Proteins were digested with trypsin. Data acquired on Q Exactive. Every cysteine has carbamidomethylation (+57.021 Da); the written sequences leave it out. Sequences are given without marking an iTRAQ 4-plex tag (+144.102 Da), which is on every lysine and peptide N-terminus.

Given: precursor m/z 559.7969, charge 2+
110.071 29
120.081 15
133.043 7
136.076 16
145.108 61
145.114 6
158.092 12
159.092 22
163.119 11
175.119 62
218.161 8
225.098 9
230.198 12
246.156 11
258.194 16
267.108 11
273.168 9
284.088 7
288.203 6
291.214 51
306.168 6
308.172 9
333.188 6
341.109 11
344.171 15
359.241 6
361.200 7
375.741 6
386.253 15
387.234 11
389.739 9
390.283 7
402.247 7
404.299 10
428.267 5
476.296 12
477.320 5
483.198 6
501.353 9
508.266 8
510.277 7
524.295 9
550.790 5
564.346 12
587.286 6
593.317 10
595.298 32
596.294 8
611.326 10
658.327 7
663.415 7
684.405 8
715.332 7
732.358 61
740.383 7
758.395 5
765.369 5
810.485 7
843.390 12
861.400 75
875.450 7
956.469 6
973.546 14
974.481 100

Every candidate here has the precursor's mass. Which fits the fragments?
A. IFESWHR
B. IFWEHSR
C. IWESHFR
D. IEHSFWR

IEHSFWR, candidate D. The counts of b and y ions that match are 3 for A, 3 for B, 3 for C and 12 for D.

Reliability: almost certain, 99%
Assignments: 861.40 is y6+, 175.12 is y1+, 732.36 is y5+, 145.11 is tag ion, 595.30 is y4+, 110.07 is imm(H), 159.09 is imm(W), 258.19 is b1+, 120.08 is imm(F), 344.17 is y2-NH3+, 158.09 is y1-NH3+, 230.20 is a1+, 843.39 is y6-H2O+, 267.11 is EH internal, 387.23 is b2+, 593.32 is b4-H2O+, 611.33 is b4+, 524.30 is b3+, 225.10 is HS internal, 508.27 is y3+, 715.33 is y5-NH3+, 740.38 is b5-H2O+, 361.20 is y2+, 359.24 is a2+, 306.17 is b4++, 758.40 is b5+, 550.79 is parent-H2O++